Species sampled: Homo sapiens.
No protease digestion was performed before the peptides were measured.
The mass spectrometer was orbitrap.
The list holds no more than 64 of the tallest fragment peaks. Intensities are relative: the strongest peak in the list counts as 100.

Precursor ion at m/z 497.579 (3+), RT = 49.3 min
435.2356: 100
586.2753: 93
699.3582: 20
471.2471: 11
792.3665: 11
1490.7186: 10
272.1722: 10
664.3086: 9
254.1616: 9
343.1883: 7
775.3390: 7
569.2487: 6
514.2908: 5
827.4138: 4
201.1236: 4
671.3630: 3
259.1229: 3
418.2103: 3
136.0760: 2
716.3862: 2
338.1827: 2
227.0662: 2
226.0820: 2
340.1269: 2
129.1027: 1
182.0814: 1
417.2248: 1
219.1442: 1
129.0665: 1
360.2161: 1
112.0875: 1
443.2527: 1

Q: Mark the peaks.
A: 182.0814 -> y1 +Y, 338.1827 -> y2 +R, 435.2356 -> y3 +P, 664.3086 -> y5 +ND, 792.3665 -> y6 +Q, 343.1883 -> b2 +RW, 471.2471 -> b3 +Q, 586.2753 -> b4 +D, 699.3582 -> b5 +I, 827.4138 -> b6 +Q, 417.2248 -> y3-18, 418.2103 -> y3-17, 775.3390 -> y6-17, 569.2487 -> b4-17, 443.2527 -> a3, 671.3630 -> a5, 1490.7186 -> prec, 254.1616 -> int. PR, 112.0875 -> immonium R-17, 136.0760 -> immonium Y

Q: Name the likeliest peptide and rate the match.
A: RWQDIQNDPRY (99%)

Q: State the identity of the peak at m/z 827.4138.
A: m/z 827.4138: b6, the first 6 residues (RWQDIQ), charge 1+.

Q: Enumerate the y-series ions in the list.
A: y1, y2, y3, y5 and y6.